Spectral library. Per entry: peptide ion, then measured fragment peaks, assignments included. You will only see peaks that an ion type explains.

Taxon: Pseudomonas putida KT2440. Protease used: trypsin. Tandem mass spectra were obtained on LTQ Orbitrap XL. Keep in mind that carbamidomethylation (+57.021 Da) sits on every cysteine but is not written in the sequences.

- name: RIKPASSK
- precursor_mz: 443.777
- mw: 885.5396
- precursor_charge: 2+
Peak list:
70.066 <15> immonium P;
84.081 <38> immonium K-NH3;
129.102 <71> y1-H2O+;
130.087 <16> y1-NH3+;
147.113 <47> y1+;
216.135 <7> y2-H2O+;
234.145 <30> y2+;
321.180 <16> y3+;
370.725 <15> b7++;
398.290 <8> b3+;
434.772 <100> p-H2O++;
489.265 <16> y5+;
566.381 <14> b5+;
635.402 <15> b6-H2O+;
722.434 <4> b7-H2O+;
740.446 <14> b7+
END
Posterior probability: 0.99

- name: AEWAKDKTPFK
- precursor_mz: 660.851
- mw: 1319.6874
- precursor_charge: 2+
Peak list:
129.102 <54> y1-H2O+;
147.112 <31> y1+;
159.092 <100> immonium W;
173.091 <13> a2+;
201.086 <15> b2+;
387.167 <23> b3+;
391.235 <48> y3+;
560.810 <84> y9++;
651.848 <24> p-H2O++;
735.397 <14> y6+;
863.498 <22> y7+;
934.539 <25> y8+
END
Posterior probability: 0.99